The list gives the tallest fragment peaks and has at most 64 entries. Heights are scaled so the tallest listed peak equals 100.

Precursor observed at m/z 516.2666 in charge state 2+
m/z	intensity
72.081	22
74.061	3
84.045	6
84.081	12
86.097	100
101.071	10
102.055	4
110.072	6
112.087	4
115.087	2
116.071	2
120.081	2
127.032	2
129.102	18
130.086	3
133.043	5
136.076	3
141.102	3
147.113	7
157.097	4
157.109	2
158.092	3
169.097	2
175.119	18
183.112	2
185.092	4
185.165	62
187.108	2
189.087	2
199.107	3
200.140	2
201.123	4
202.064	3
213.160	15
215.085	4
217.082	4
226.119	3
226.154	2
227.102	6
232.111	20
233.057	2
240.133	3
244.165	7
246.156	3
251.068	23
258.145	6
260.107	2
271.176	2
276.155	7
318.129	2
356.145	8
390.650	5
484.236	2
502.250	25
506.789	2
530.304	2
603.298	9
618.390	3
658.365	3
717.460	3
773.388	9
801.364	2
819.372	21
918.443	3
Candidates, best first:
  IVSQ(deam)TPEEK, probability 98%
Mods: deamidation on Q4 | Theoretical neutral mass: 1030.5183 Da | Error: +0.4 ppm | Explained intensity: 67% | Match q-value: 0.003 | Neutral mass: 1030.519 Da | Residues the ladder does not order: S3-Q4, P6-E7
Peak identities: Imm-V at 72.081, Imm-T at 74.061, Imm-E-18 at 84.045, Imm-K-17 at 84.081, Imm-L/I at 86.097, Imm-E at 102.055, y1-18 at 129.102, y1-17 at 130.086, y1 at 147.113, internal VS-18 at 169.097, a2 at 185.165, internal VS at 187.108, internal SQ(deam)-28 at 189.087, internal TP at 199.107, b2 at 213.160, internal SQ(deam) at 217.082, internal PE at 227.102, y2-18 at 258.145, y2 at 276.155, internal SQ(deam)T at 318.129, internal PEE at 356.145, y4-18 at 484.236, y4 at 502.250, y5 at 603.298, y7-18 at 801.364, y7 at 819.372, y8 at 918.443

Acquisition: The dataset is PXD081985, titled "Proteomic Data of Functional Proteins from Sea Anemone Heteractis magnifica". Tissue lysed in urea buffer with protease inhibitors, 10 kDa ultrafiltration, TCEP reduction, iodoacetamide alkylation, acetone precipitation, trypsin digestion, C18 desalting; Easy-nanoLC 1200 with Q Exactive Plus, positive mode, HCD data-dependent acquisition. Conditions of this sample: organism: Heteractis magnifica; material: tentacle tissue. Proteins were subjected to digestion with trypsin. Peptides were fragmented with HCD.